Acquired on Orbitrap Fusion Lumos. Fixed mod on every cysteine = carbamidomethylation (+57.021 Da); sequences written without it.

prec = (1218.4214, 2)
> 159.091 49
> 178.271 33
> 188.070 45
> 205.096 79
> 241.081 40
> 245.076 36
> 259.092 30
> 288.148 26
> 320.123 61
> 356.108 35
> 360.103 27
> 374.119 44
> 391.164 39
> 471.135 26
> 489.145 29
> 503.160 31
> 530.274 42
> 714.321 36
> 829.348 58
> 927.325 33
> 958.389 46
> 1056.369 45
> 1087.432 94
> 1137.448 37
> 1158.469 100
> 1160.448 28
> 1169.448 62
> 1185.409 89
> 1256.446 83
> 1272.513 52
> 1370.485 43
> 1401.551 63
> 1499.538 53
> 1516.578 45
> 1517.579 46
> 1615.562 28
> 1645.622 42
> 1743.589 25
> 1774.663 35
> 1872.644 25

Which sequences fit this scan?
MRLES(+79.97)DDEEANEDEEEDDW, probability 0.98

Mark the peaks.
159.091,imm. W
205.096,y(1)+
241.081,internal EE-H2O
245.076,internal DE
259.092,internal EE
288.148,b(2)+
320.123,y(2)+
356.108,internal DEE-H2O
360.103,internal DDE
374.119,internal DEE
489.145,internal DDEE
503.160,internal EDEE
530.274,b(4)+
714.321,b(6)-H3PO4+
829.348,b(7)-H3PO4+
927.325,b(7)+
958.389,b(8)-H3PO4+
1056.369,b(8)+
1087.432,b(9)-H3PO4+
1158.469,b(10)-H3PO4+
1185.409,b(9)+
1256.446,b(10)+
1272.513,b(11)-H3PO4+
1370.485,b(11)+
1401.551,b(12)-H3PO4+
1499.538,b(12)+
1516.578,b(13)-H3PO4+
1517.579,b(13)-H3PO4+ 13C
1645.622,b(14)-H3PO4+
1743.589,b(14)+
1774.663,b(15)-H3PO4+
1872.644,b(15)+

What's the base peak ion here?
m/z 1158.469 = b(10)-H3PO4+; the first 10 residues (MRLESDDEEA), charge 1+ after loss of phosphoric acid.

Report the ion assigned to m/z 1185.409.
Peak m/z 1185.409 -> b(9)+: the first 9 residues (MRLESDDEE), charge 1+.